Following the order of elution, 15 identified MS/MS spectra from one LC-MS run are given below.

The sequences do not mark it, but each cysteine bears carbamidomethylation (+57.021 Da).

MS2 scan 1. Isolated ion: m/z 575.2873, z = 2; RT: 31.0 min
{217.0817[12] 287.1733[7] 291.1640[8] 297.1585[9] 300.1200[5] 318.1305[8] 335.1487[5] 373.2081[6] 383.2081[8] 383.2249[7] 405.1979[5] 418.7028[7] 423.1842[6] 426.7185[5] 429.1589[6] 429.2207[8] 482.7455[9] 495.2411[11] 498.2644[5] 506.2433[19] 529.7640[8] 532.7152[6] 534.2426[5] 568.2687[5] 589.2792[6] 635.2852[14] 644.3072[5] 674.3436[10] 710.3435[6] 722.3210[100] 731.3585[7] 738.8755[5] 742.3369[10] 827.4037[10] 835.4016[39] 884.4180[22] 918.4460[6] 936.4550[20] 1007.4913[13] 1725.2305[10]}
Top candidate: AAATISETEEK
Confidence: very high, 99%
Theoretical neutral mass: 1148.5561 Da | Precursor mass error: +3.4 ppm | Matched intensity: 58%
Annotated peaks:
{217.0817[12][int(SE)] 287.1733[7][n/a] 291.1640[8][n/a] 297.1585[9][b4-H2O] 300.1200[5][int(SET-H2O)] 318.1305[8][int(SET)] 335.1487[5][n/a] 373.2081[6][int(ATIS)] 383.2081[8][n/a] 383.2249[7][n/a] 405.1979[5][y3] 418.7028[7][n/a] 423.1842[6][n/a] 426.7185[5][n/a] 429.1589[6][n/a] 429.2207[8][n/a] 482.7455[9][n/a] 495.2411[11][y9-H2O++] 498.2644[5][n/a] 506.2433[19][y4] 529.7640[8][n/a] 532.7152[6][n/a] 534.2426[5][n/a] 568.2687[5][n/a] 589.2792[6][n/a] 635.2852[14][y5] 644.3072[5][n/a] 674.3436[10][n/a] 710.3435[6][n/a] 722.3210[100][y6] 731.3585[7][n/a] 738.8755[5][n/a] 742.3369[10][n/a] 827.4037[10][n/a] 835.4016[39][y7] 884.4180[22][n/a] 918.4460[6][y8-H2O] 936.4550[20][y8] 1007.4913[13][y9] 1725.2305[10][n/a]}

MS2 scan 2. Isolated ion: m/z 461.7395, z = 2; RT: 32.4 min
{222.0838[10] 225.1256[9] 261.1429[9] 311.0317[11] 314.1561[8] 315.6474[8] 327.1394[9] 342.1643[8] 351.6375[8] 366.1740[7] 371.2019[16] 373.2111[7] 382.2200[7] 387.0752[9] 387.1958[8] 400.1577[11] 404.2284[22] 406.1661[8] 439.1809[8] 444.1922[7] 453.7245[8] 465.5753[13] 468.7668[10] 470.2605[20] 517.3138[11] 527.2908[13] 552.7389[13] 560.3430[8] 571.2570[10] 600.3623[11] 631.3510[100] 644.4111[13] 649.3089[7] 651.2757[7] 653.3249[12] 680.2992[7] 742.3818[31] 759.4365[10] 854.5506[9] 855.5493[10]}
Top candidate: YQNLAGTR
Confidence: high, 90%
Theoretical neutral mass: 921.4668 Da | Precursor mass error: -2.6 ppm | Matched intensity: 38%
Annotated peaks:
{222.0838[10][n/a] 225.1256[9][n/a] 261.1429[9][n/a] 311.0317[11][n/a] 314.1561[8][n/a] 315.6474[8][n/a] 327.1394[9][n/a] 342.1643[8][n/a] 351.6375[8][n/a] 366.1740[7][n/a] 371.2019[16][y7-H2O++] 373.2111[7][n/a] 382.2200[7][n/a] 387.0752[9][n/a] 387.1958[8][y4-NH3] 400.1577[11][n/a] 404.2284[22][y4] 406.1661[8][b3] 439.1809[8][n/a] 444.1922[7][n/a] 453.7245[8][n/a] 465.5753[13][n/a] 468.7668[10][n/a] 470.2605[20][n/a] 517.3138[11][y5] 527.2908[13][n/a] 552.7389[13][n/a] 560.3430[8][n/a] 571.2570[10][n/a] 600.3623[11][n/a] 631.3510[100][y6] 644.4111[13][n/a] 649.3089[7][n/a] 651.2757[7][n/a] 653.3249[12][n/a] 680.2992[7][n/a] 742.3818[31][y7-NH3] 759.4365[10][n/a] 854.5506[9][n/a] 855.5493[10][n/a]}

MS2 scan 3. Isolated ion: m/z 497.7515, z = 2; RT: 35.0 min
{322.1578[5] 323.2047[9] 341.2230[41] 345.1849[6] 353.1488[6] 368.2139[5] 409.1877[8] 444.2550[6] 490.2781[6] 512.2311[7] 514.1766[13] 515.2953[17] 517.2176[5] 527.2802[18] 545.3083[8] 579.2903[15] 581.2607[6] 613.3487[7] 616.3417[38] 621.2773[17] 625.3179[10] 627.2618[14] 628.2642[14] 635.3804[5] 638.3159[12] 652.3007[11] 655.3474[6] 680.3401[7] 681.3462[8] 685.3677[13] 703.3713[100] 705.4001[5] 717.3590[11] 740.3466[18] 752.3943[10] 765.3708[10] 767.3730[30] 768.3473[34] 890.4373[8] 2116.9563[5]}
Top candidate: NLSTAVSM[+15.9949]R
Confidence: high, 90%
Theoretical neutral mass: 993.4913 Da | Precursor mass error: -2.9 ppm | Matched intensity: 40%
Annotated peaks:
{322.1578[5][y2] 323.2047[9][n/a] 341.2230[41][n/a] 345.1849[6][n/a] 353.1488[6][n/a] 368.2139[5][n/a] 409.1877[8][y3] 444.2550[6][y4-CH4SO] 490.2781[6][n/a] 512.2311[7][n/a] 514.1766[13][n/a] 515.2953[17][y5-CH4SO] 517.2176[5][n/a] 527.2802[18][n/a] 545.3083[8][n/a] 579.2903[15][y5] 581.2607[6][n/a] 613.3487[7][n/a] 616.3417[38][y6-CH4SO] 621.2773[17][n/a] 625.3179[10][n/a] 627.2618[14][n/a] 628.2642[14][n/a] 635.3804[5][n/a] 638.3159[12][n/a] 652.3007[11][n/a] 655.3474[6][b7-H2O] 680.3401[7][y6] 681.3462[8][n/a] 685.3677[13][n/a] 703.3713[100][y7-CH4SO] 705.4001[5][n/a] 717.3590[11][n/a] 740.3466[18][n/a] 752.3943[10][n/a] 765.3708[10][n/a] 767.3730[30][y7] 768.3473[34][n/a] 890.4373[8][n/a] 2116.9563[5][n/a]}

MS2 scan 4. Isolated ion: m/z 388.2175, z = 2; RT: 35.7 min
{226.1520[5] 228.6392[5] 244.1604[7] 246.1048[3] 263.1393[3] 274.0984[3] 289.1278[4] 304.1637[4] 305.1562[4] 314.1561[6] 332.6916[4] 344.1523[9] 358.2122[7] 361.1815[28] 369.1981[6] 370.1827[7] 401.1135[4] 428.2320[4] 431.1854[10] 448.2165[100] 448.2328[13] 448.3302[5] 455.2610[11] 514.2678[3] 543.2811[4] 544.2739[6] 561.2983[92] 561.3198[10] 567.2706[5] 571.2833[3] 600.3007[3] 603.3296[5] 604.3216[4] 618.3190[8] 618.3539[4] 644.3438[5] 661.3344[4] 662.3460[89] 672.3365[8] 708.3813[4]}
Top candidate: LTISGER
Confidence: very high, 99%
Theoretical neutral mass: 774.4236 Da | Precursor mass error: -4.0 ppm | Matched intensity: 68%
Annotated peaks:
{226.1520[5][n/a] 228.6392[5][n/a] 244.1604[7][n/a] 246.1048[3][n/a] 263.1393[3][n/a] 274.0984[3][n/a] 289.1278[4][n/a] 304.1637[4][y2] 305.1562[4][n/a] 314.1561[6][n/a] 332.6916[4][n/a] 344.1523[9][y3-NH3] 358.2122[7][n/a] 361.1815[28][y3] 369.1981[6][n/a] 370.1827[7][n/a] 401.1135[4][n/a] 428.2320[4][n/a] 431.1854[10][y4-NH3] 448.2165[100][y4] 448.2328[13][n/a] 448.3302[5][n/a] 455.2610[11][n/a] 514.2678[3][n/a] 543.2811[4][y5-H2O] 544.2739[6][y5-NH3] 561.2983[92][y5] 561.3198[10][n/a] 567.2706[5][n/a] 571.2833[3][n/a] 600.3007[3][n/a] 603.3296[5][n/a] 604.3216[4][n/a] 618.3190[8][n/a] 618.3539[4][n/a] 644.3438[5][y6-H2O] 661.3344[4][n/a] 662.3460[89][y6] 672.3365[8][n/a] 708.3813[4][n/a]}

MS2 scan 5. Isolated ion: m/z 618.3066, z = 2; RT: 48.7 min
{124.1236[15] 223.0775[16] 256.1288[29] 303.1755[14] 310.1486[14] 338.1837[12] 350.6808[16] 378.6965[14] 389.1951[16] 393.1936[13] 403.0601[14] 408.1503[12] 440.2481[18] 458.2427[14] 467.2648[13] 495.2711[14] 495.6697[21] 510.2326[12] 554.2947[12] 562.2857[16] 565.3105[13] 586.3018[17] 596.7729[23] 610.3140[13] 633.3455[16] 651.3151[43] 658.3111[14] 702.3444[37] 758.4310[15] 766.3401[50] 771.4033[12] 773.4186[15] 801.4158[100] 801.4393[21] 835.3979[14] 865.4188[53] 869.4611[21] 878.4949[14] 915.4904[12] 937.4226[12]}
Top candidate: EQIVDEVM[+15.9949]TR
Confidence: high, 90%
Theoretical neutral mass: 1234.5864 Da | Precursor mass error: +9.9 ppm | Matched intensity: 37%
Annotated peaks:
{124.1236[15][n/a] 223.0775[16][n/a] 256.1288[29][n/a] 303.1755[14][n/a] 310.1486[14][n/a] 338.1837[12][n/a] 350.6808[16][n/a] 378.6965[14][n/a] 389.1951[16][n/a] 393.1936[13][n/a] 403.0601[14][n/a] 408.1503[12][n/a] 440.2481[18][n/a] 458.2427[14][n/a] 467.2648[13][n/a] 495.2711[14][n/a] 495.6697[21][n/a] 510.2326[12][n/a] 554.2947[12][n/a] 562.2857[16][n/a] 565.3105[13][n/a] 586.3018[17][precursor-CH4SO++] 596.7729[23][n/a] 610.3140[13][n/a] 633.3455[16][n/a] 651.3151[43][y5] 658.3111[14][n/a] 702.3444[37][y6-CH4SO] 758.4310[15][n/a] 766.3401[50][y6] 771.4033[12][n/a] 773.4186[15][n/a] 801.4158[100][y7-CH4SO] 801.4393[21][n/a] 835.3979[14][n/a] 865.4188[53][y7] 869.4611[21][n/a] 878.4949[14][n/a] 915.4904[12][n/a] 937.4226[12][n/a]}

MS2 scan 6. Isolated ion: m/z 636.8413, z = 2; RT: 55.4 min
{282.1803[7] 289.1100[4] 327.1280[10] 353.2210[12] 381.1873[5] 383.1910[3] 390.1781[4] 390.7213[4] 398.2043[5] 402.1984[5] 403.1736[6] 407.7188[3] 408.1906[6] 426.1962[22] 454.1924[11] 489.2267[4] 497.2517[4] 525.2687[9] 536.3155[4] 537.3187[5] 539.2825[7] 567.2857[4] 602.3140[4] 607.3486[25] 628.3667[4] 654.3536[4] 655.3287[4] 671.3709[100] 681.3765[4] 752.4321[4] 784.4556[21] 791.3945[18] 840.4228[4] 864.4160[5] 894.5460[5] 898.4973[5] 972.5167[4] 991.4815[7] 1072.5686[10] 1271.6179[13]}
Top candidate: SLSSNIPNDVVK
Confidence: high, 90%
Theoretical neutral mass: 1271.6721 Da | Precursor mass error: -3.2 ppm | Matched intensity: 49%
Annotated peaks:
{282.1803[7][n/a] 289.1100[4][n/a] 327.1280[10][int(PND)] 353.2210[12][n/a] 381.1873[5][n/a] 383.1910[3][n/a] 390.1781[4][n/a] 390.7213[4][n/a] 398.2043[5][n/a] 402.1984[5][int(LSSN)] 403.1736[6][n/a] 407.7188[3][n/a] 408.1906[6][n/a] 426.1962[22][int(PNDV)] 454.1924[11][n/a] 489.2267[4][b5] 497.2517[4][n/a] 525.2687[9][int(PNDVV)] 536.3155[4][n/a] 537.3187[5][n/a] 539.2825[7][n/a] 567.2857[4][n/a] 602.3140[4][b6] 607.3486[25][n/a] 628.3667[4][n/a] 654.3536[4][n/a] 655.3287[4][n/a] 671.3709[100][y6] 681.3765[4][n/a] 752.4321[4][n/a] 784.4556[21][y7] 791.3945[18][n/a] 840.4228[4][n/a] 864.4160[5][n/a] 894.5460[5][n/a] 898.4973[5][y8] 972.5167[4][n/a] 991.4815[7][n/a] 1072.5686[10][y10] 1271.6179[13][n/a]}

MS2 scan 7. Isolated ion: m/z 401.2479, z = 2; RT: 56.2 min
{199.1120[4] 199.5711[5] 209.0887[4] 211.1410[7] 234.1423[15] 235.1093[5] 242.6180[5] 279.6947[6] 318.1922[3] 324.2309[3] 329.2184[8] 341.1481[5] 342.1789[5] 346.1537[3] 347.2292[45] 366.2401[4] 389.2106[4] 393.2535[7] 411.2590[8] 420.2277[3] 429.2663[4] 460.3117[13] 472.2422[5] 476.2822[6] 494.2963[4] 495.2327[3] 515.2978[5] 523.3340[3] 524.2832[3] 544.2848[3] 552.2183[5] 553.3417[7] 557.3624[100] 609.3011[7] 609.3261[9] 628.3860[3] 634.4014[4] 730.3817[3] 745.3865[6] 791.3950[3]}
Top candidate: LMPIISK
Confidence: very high, 98%
Theoretical neutral mass: 800.4830 Da | Precursor mass error: -2.2 ppm | Matched intensity: 58%
Annotated peaks:
{199.1120[4][n/a] 199.5711[5][n/a] 209.0887[4][n/a] 211.1410[7][int(PI)] 234.1423[15][y2] 235.1093[5][n/a] 242.6180[5][n/a] 279.6947[6][n/a] 318.1922[3][n/a] 324.2309[3][n/a] 329.2184[8][y3-H2O] 341.1481[5][n/a] 342.1789[5][b3] 346.1537[3][n/a] 347.2292[45][y3] 366.2401[4][n/a] 389.2106[4][n/a] 393.2535[7][n/a] 411.2590[8][int(PIIS)] 420.2277[3][n/a] 429.2663[4][n/a] 460.3117[13][y4] 472.2422[5][n/a] 476.2822[6][n/a] 494.2963[4][n/a] 495.2327[3][n/a] 515.2978[5][n/a] 523.3340[3][n/a] 524.2832[3][n/a] 544.2848[3][n/a] 552.2183[5][n/a] 553.3417[7][n/a] 557.3624[100][y5] 609.3011[7][n/a] 609.3261[9][n/a] 628.3860[3][n/a] 634.4014[4][n/a] 730.3817[3][n/a] 745.3865[6][n/a] 791.3950[3][n/a]}

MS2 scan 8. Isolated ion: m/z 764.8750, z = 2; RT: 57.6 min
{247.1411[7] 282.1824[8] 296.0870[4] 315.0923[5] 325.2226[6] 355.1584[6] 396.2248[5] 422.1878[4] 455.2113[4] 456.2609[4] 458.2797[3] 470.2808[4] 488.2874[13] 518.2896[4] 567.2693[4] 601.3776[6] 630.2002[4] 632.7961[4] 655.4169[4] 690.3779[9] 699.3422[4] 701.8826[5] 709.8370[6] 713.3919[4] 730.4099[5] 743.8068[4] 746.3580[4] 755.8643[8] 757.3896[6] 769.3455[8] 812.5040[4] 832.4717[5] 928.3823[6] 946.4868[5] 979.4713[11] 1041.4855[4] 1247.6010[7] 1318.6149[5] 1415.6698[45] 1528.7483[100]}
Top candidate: LPAADDDTEIANVGK
Confidence: very high, 99%
Theoretical neutral mass: 1527.7417 Da | Precursor mass error: -4.1 ppm | Matched intensity: 60%
Annotated peaks:
{247.1411[7][n/a] 282.1824[8][b3] 296.0870[4][n/a] 315.0923[5][n/a] 325.2226[6][n/a] 355.1584[6][n/a] 396.2248[5][n/a] 422.1878[4][n/a] 455.2113[4][n/a] 456.2609[4][n/a] 458.2797[3][n/a] 470.2808[4][n/a] 488.2874[13][y5] 518.2896[4][n/a] 567.2693[4][n/a] 601.3776[6][y6] 630.2002[4][n/a] 632.7961[4][n/a] 655.4169[4][n/a] 690.3779[9][n/a] 699.3422[4][y14-H2O++] 701.8826[5][n/a] 709.8370[6][n/a] 713.3919[4][y7-NH3] 730.4099[5][y7] 743.8068[4][n/a] 746.3580[4][n/a] 755.8643[8][precursor-H2O++] 757.3896[6][n/a] 769.3455[8][n/a] 812.5040[4][n/a] 832.4717[5][n/a] 928.3823[6][b9] 946.4868[5][y9] 979.4713[11][n/a] 1041.4855[4][b10] 1247.6010[7][n/a] 1318.6149[5][y13] 1415.6698[45][y14] 1528.7483[100][precursor]}

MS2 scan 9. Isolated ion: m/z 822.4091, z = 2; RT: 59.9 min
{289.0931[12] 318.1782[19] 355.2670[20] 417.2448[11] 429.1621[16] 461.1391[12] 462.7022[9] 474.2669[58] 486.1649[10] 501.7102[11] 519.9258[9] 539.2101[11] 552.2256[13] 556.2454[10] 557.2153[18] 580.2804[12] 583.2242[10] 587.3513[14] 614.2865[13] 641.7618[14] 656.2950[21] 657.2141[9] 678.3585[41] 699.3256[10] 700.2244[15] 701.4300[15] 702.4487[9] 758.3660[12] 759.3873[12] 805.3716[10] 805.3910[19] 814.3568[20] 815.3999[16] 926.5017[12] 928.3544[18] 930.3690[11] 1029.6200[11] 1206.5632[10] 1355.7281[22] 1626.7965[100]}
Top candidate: QCPDDTQVIIGVGGGK
Confidence: high, 90%
Theoretical neutral mass: 1642.7985 Da | Precursor mass error: +3.1 ppm | Matched intensity: 34%
Annotated peaks:
{289.0931[12][b2] 318.1782[19][y4] 355.2670[20][n/a] 417.2448[11][y5] 429.1621[16][int(PDDT)] 461.1391[12][n/a] 462.7022[9][n/a] 474.2669[58][y6] 486.1649[10][n/a] 501.7102[11][n/a] 519.9258[9][n/a] 539.2101[11][n/a] 552.2256[13][n/a] 556.2454[10][n/a] 557.2153[18][int(PDDTQ)] 580.2804[12][n/a] 583.2242[10][n/a] 587.3513[14][y7] 614.2865[13][n/a] 641.7618[14][n/a] 656.2950[21][n/a] 657.2141[9][n/a] 678.3585[41][y14++] 699.3256[10][n/a] 700.2244[15][b6-NH3] 701.4300[15][n/a] 702.4487[9][n/a] 758.3660[12][y15++] 759.3873[12][n/a] 805.3716[10][n/a] 805.3910[19][n/a] 814.3568[20][n/a] 815.3999[16][n/a] 926.5017[12][n/a] 928.3544[18][n/a] 930.3690[11][n/a] 1029.6200[11][n/a] 1206.5632[10][n/a] 1355.7281[22][y14] 1626.7965[100][n/a]}

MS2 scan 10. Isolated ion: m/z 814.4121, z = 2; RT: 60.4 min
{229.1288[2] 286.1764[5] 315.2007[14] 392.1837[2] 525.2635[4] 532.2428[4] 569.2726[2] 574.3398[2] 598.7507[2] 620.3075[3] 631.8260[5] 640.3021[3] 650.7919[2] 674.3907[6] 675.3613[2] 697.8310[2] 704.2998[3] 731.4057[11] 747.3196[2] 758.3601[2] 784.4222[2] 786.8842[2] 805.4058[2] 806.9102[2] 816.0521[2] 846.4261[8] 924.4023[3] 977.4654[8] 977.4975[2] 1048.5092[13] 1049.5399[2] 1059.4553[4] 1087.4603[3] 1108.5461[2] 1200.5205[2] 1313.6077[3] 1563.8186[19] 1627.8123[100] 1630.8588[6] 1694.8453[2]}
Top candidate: LRDM[+15.9949]GDYGYLLPAK
Confidence: high, 90%
Theoretical neutral mass: 1626.8076 Da | Precursor mass error: +1.3 ppm | Matched intensity: 53%
Annotated peaks:
{229.1288[2][n/a] 286.1764[5][n/a] 315.2007[14][y3] 392.1837[2][n/a] 525.2635[4][n/a] 532.2428[4][b4] 569.2726[2][n/a] 574.3398[2][n/a] 598.7507[2][n/a] 620.3075[3][n/a] 631.8260[5][n/a] 640.3021[3][b6-CH4SO] 650.7919[2][n/a] 674.3907[6][n/a] 675.3613[2][n/a] 697.8310[2][n/a] 704.2998[3][b6] 731.4057[11][n/a] 747.3196[2][n/a] 758.3601[2][n/a] 784.4222[2][n/a] 786.8842[2][n/a] 805.4058[2][precursor-H2O++] 806.9102[2][n/a] 816.0521[2][n/a] 846.4261[8][n/a] 924.4023[3][b8] 977.4654[8][n/a] 977.4975[2][n/a] 1048.5092[13][n/a] 1049.5399[2][n/a] 1059.4553[4][a9] 1087.4603[3][b9] 1108.5461[2][n/a] 1200.5205[2][b10] 1313.6077[3][b11] 1563.8186[19][n/a] 1627.8123[100][precursor] 1630.8588[6][n/a] 1694.8453[2][n/a]}

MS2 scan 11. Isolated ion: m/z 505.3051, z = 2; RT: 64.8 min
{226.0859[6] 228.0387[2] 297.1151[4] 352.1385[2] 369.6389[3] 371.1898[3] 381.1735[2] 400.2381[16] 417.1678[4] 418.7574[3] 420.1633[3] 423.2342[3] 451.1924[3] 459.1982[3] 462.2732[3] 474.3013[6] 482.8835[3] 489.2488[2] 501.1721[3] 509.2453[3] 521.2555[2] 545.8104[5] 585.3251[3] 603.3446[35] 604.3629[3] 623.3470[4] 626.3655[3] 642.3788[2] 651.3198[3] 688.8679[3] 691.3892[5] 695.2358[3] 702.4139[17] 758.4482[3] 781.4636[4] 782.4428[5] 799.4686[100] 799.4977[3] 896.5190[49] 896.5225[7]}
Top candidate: LPPVESLVR
Confidence: very high, 99%
Theoretical neutral mass: 1008.5968 Da | Precursor mass error: -1.1 ppm | Matched intensity: 71%
Annotated peaks:
{226.0859[6][n/a] 228.0387[2][n/a] 297.1151[4][n/a] 352.1385[2][n/a] 369.6389[3][n/a] 371.1898[3][n/a] 381.1735[2][n/a] 400.2381[16][y7++] 417.1678[4][n/a] 418.7574[3][n/a] 420.1633[3][n/a] 423.2342[3][n/a] 451.1924[3][n/a] 459.1982[3][n/a] 462.2732[3][n/a] 474.3013[6][y4] 482.8835[3][n/a] 489.2488[2][n/a] 501.1721[3][n/a] 509.2453[3][n/a] 521.2555[2][n/a] 545.8104[5][n/a] 585.3251[3][y5-H2O] 603.3446[35][y5] 604.3629[3][n/a] 623.3470[4][b6] 626.3655[3][n/a] 642.3788[2][n/a] 651.3198[3][n/a] 688.8679[3][n/a] 691.3892[5][n/a] 695.2358[3][n/a] 702.4139[17][y6] 758.4482[3][n/a] 781.4636[4][y7-H2O] 782.4428[5][y7-NH3] 799.4686[100][y7] 799.4977[3][n/a] 896.5190[49][y8] 896.5225[7][n/a]}

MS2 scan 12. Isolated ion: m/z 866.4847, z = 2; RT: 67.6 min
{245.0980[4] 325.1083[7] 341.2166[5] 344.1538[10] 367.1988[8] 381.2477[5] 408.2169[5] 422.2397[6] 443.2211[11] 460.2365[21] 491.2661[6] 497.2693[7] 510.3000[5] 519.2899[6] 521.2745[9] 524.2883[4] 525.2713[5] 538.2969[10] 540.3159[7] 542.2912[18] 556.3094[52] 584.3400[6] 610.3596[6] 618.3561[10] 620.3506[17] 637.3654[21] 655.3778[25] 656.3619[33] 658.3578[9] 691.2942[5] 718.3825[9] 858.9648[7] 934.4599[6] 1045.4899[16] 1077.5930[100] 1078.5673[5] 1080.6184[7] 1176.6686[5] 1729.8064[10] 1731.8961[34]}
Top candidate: IASQGVVPPQVPVPSEK
Confidence: high, 90%
Theoretical neutral mass: 1730.9567 Da | Precursor mass error: -1.1 ppm | Matched intensity: 54%
Annotated peaks:
{245.0980[4][n/a] 325.1083[7][n/a] 341.2166[5][n/a] 344.1538[10][int(ASQG)] 367.1988[8][n/a] 381.2477[5][n/a] 408.2169[5][n/a] 422.2397[6][int(VPPQ)] 443.2211[11][n/a] 460.2365[21][y4] 491.2661[6][n/a] 497.2693[7][n/a] 510.3000[5][n/a] 519.2899[6][int(PPQVP)] 521.2745[9][n/a] 524.2883[4][n/a] 525.2713[5][n/a] 538.2969[10][b6-H2O] 540.3159[7][n/a] 542.2912[18][n/a] 556.3094[52][b6] 584.3400[6][n/a] 610.3596[6][n/a] 618.3561[10][n/a] 620.3506[17][n/a] 637.3654[21][b7-H2O] 655.3778[25][b7] 656.3619[33][y6] 658.3578[9][n/a] 691.2942[5][n/a] 718.3825[9][n/a] 858.9648[7][n/a] 934.4599[6][n/a] 1045.4899[16][n/a] 1077.5930[100][y10] 1078.5673[5][n/a] 1080.6184[7][n/a] 1176.6686[5][y11] 1729.8064[10][n/a] 1731.8961[34][n/a]}

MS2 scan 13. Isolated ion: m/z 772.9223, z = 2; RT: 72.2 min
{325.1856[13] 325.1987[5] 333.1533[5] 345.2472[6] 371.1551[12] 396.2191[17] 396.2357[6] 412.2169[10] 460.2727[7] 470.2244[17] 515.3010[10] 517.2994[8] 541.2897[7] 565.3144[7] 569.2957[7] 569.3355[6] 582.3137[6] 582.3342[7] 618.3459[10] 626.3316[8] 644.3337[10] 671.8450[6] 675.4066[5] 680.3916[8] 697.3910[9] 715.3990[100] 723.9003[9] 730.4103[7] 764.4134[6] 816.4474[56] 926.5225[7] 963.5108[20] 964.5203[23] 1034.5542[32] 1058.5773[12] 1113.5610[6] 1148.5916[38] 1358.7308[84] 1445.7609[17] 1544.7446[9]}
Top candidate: VSPINAFTPTGDVVK
Confidence: very high, 99%
Theoretical neutral mass: 1543.8246 Da | Precursor mass error: +3.5 ppm | Matched intensity: 76%
Annotated peaks:
{325.1856[13][int(PIN)] 325.1987[5][n/a] 333.1533[5][int(NAF)] 345.2472[6][y3] 371.1551[12][int(PTGD)] 396.2191[17][n/a] 396.2357[6][n/a] 412.2169[10][int(SPIN)] 460.2727[7][y4] 470.2244[17][int(PTGDV)] 515.3010[10][n/a] 517.2994[8][y5] 541.2897[7][n/a] 565.3144[7][n/a] 569.2957[7][int(PTGDVV)] 569.3355[6][n/a] 582.3137[6][n/a] 582.3342[7][b6] 618.3459[10][y6] 626.3316[8][n/a] 644.3337[10][n/a] 671.8450[6][n/a] 675.4066[5][n/a] 680.3916[8][n/a] 697.3910[9][y7-H2O] 715.3990[100][y7] 723.9003[9][n/a] 730.4103[7][n/a] 764.4134[6][precursor-NH3++] 816.4474[56][y8] 926.5225[7][n/a] 963.5108[20][y9] 964.5203[23][y9 iso1] 1034.5542[32][y10] 1058.5773[12][n/a] 1113.5610[6][n/a] 1148.5916[38][y11] 1358.7308[84][y13] 1445.7609[17][y14] 1544.7446[9][n/a]}

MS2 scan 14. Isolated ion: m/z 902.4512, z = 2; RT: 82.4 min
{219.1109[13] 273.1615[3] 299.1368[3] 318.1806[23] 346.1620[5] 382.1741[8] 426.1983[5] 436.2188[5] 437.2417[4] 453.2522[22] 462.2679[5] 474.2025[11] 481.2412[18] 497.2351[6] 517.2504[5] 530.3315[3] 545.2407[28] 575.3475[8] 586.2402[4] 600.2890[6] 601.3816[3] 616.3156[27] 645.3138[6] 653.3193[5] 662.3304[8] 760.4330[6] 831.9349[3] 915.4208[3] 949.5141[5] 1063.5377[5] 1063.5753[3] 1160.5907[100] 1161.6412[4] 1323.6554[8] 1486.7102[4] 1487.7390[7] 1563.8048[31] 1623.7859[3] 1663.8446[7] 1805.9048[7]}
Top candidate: FAVYYPDTSNALSSLR
Confidence: very high, 99%
Theoretical neutral mass: 1802.8839 Da | Precursor mass error: +2.2 ppm | Matched intensity: 52%
Annotated peaks:
{219.1109[13][b2] 273.1615[3][n/a] 299.1368[3][n/a] 318.1806[23][b3] 346.1620[5][n/a] 382.1741[8][n/a] 426.1983[5][n/a] 436.2188[5][n/a] 437.2417[4][n/a] 453.2522[22][a4] 462.2679[5][y4] 474.2025[11][n/a] 481.2412[18][b4] 497.2351[6][n/a] 517.2504[5][n/a] 530.3315[3][n/a] 545.2407[28][n/a] 575.3475[8][y5] 586.2402[4][n/a] 600.2890[6][n/a] 601.3816[3][n/a] 616.3156[27][n/a] 645.3138[6][n/a] 653.3193[5][y12-H2O++] 662.3304[8][y12++] 760.4330[6][y7] 831.9349[3][n/a] 915.4208[3][n/a] 949.5141[5][n/a] 1063.5377[5][y10] 1063.5753[3][n/a] 1160.5907[100][y11] 1161.6412[4][n/a] 1323.6554[8][y12] 1486.7102[4][y13] 1487.7390[7][n/a] 1563.8048[31][n/a] 1623.7859[3][n/a] 1663.8446[7][n/a] 1805.9048[7][n/a]}

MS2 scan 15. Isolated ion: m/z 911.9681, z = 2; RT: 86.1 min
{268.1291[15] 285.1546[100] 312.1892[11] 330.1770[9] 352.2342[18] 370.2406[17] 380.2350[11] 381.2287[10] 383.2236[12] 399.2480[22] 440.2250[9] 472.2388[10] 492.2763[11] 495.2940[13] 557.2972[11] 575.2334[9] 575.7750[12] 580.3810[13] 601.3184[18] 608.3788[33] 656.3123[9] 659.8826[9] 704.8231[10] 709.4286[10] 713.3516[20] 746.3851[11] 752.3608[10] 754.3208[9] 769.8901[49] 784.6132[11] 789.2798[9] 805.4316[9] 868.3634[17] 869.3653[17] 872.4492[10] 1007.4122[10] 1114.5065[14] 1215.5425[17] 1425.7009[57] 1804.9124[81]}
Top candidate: QGVLPLTFVNEADYEK
Confidence: high, 90%
Theoretical neutral mass: 1821.9149 Da | Precursor mass error: +3.7 ppm | Matched intensity: 55%
Annotated peaks:
{268.1291[15][b3-NH3] 285.1546[100][b3] 312.1892[11][n/a] 330.1770[9][n/a] 352.2342[18][n/a] 370.2406[17][n/a] 380.2350[11][b4-H2O] 381.2287[10][n/a] 383.2236[12][n/a] 399.2480[22][n/a] 440.2250[9][n/a] 472.2388[10][n/a] 492.2763[11][n/a] 495.2940[13][b5] 557.2972[11][n/a] 575.2334[9][n/a] 575.7750[12][n/a] 580.3810[13][a6] 601.3184[18][n/a] 608.3788[33][b6] 656.3123[9][y11-NH3++] 659.8826[9][n/a] 704.8231[10][y12-NH3++] 709.4286[10][b7] 713.3516[20][y12++] 746.3851[11][n/a] 752.3608[10][n/a] 754.3208[9][y6] 769.8901[49][y13++] 784.6132[11][n/a] 789.2798[9][n/a] 805.4316[9][n/a] 868.3634[17][y7] 869.3653[17][y7 iso1] 872.4492[10][n/a] 1007.4122[10][n/a] 1114.5065[14][y9] 1215.5425[17][y10] 1425.7009[57][y12] 1804.9124[81][n/a]}

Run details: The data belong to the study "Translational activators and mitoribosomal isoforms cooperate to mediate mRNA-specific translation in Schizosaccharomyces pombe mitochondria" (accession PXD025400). The sample analysed here came from Schizosaccharomyces pombe 927. Enzymatic digestion was performed using trypsin. Note that the instrument was timsTOF Pro.